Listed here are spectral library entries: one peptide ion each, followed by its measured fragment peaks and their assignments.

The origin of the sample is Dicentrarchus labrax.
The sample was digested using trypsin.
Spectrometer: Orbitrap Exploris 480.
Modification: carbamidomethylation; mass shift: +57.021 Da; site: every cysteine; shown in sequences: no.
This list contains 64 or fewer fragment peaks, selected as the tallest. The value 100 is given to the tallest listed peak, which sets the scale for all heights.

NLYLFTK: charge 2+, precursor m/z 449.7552
(120.081 9) "imm(F)"
(129.102 18) "y1-H2O+"
(130.086 9) "y1-NH3+"
(136.076 54) "imm(Y)"
(138.092 2)
(141.102 7)
(147.113 21) "y1+"
(155.118 17)
(166.087 1)
(175.119 3)
(182.128 2)
(183.113 21)
(183.150 2)
(187.109 7)
(200.139 100) "a2+"
(207.114 1)
(211.108 4) "b2-NH3+"
(212.140 1)
(215.103 9)
(221.129 3) "internal FT-CO"
(228.134 15) "b2+"
(230.150 6) "y2-H2O+"
(233.166 2) "internal LF-CO"
(239.115 1)
(248.161 36) "y2+"
(249.124 4) "internal FT"
(249.161 17) "internal LY-CO"
(261.161 3) "internal LF"
(277.154 19) "internal LY"
(277.190 1)
(287.139 11)
(302.047 1)
(305.152 1)
(315.133 8)
(329.149 7)
(332.162 3)
(333.145 2)
(346.176 3)
(357.144 9)
(362.213 2)
(363.027 1)
(377.219 3) "y3-H2O+"
(390.242 1) "internal LYL"
(391.198 4) "b3+"
(395.229 40) "y3+"
(397.726 4)
(424.224 6) "internal YLF"
(432.728 22)
(432.802 1)
(470.228 2)
(477.309 1)
(477.813 1)
(490.303 3) "y4-H2O+"
(508.314 34) "y4+"
(518.300 1)
(525.273 3) "internal YLFT"
(569.249 2)
(617.297 2)
(653.365 4) "y5-H2O+"
(671.377 52) "y5+"
(718.355 1)
(743.481 1)
(784.456 5) "y6+"
(794.442 9)
Posterior probability: 99%